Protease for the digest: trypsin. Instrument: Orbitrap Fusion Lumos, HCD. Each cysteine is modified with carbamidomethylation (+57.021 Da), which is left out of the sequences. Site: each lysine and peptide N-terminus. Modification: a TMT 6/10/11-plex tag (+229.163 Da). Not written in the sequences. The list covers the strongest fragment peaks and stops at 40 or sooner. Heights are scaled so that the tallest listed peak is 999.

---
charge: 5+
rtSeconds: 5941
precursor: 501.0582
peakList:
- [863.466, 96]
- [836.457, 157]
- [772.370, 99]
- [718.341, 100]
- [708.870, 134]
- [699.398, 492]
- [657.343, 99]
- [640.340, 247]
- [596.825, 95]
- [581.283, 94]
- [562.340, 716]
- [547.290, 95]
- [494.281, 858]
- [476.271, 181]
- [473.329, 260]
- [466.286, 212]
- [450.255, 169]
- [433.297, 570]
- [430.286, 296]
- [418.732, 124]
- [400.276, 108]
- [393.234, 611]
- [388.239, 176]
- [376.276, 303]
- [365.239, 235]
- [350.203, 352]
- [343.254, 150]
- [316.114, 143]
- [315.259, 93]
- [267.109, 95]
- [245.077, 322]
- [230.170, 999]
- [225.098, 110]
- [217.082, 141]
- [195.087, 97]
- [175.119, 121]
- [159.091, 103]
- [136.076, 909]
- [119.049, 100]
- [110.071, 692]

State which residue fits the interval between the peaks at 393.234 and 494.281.
The spacing of 101.047 matches threonine (T), whose residue mass is 101.048.

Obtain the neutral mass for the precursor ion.
(m/z − 1.00728) × 5 = 2500.255 Da.

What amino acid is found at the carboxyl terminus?
Lysine (K).

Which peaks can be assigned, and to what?
y1 376.276
y2 433.297
y3 562.340
y4 699.398
y4++ 350.203
y5 836.457
y5++ 418.732
y7++ 547.290
y8++ 596.825
y9++ 640.340
y10++ 708.870
b1 393.234
b2 494.281
b3 657.343
b4 772.370
b2-H2O 476.271
a1 365.239
a2 466.286
internal DE-CO 217.082
internal HS 225.098
internal DE 245.077
internal HE 267.109
internal DEA 316.114
imm. H 110.071
imm. Y 136.076
imm. W 159.091
tag ion 230.170

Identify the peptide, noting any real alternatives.
1. YTYDEAIHSVAWHHEGK: 99%

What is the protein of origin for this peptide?
Syntaxin-binding protein 5 (STXBP5, A0A0B8RZ30), residues 234 to 250.

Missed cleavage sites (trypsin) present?
Zero missed sites.